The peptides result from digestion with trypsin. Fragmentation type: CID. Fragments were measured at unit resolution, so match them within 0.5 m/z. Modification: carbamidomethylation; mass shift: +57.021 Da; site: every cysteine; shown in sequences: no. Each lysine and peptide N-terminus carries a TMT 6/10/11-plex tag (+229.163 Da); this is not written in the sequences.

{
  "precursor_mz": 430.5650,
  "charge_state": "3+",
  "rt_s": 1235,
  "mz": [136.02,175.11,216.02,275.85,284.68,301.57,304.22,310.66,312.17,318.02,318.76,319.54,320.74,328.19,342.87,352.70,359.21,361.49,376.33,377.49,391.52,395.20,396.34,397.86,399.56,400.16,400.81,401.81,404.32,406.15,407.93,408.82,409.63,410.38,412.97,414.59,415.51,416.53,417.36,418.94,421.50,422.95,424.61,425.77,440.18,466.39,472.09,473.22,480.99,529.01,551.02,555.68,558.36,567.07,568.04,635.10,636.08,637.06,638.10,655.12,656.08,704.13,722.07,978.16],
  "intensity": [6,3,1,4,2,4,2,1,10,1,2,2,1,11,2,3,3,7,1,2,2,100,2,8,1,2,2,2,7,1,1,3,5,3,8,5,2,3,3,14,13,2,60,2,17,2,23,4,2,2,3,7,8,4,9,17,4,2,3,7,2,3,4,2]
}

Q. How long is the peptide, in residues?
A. Residues: 8.

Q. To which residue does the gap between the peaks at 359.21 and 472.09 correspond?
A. The match is leucine or isoleucine (L/I): gap 112.88, residue mass 113.08.

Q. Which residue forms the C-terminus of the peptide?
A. Arginine (R)

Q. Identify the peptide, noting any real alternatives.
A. ELYSQQHR, 99%

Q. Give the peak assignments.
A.
| m/z | ion |
|---|---|
| 136.02 | imm Y |
| 175.11 | y(1)+ |
| 312.17 | y(2)+ |
| 328.19 | y(5)++ |
| 359.21 | b(1)+ |
| 361.49 | b(4)++ |
| 409.63 | y(6)++ |
| 424.61 | precursor-H2O+++ |
| 440.18 | y(3)+ |
| 472.09 | b(2)+ |
| 473.22 | b(2)+ isotope |
| 558.36 | b(7)++ |
| 568.04 | y(4)+ |
| 635.10 | b(3)+ |
| 636.08 | b(3)+ isotope |
| 655.12 | y(5)+ |
| 656.08 | y(5)+ isotope |
| 722.07 | b(4)+ |

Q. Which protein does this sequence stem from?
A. Nuclear receptor coactivator 1 (Ncoa1, P70365), residues 1121 to 1128.

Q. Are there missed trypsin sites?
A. Missed cleavages: none.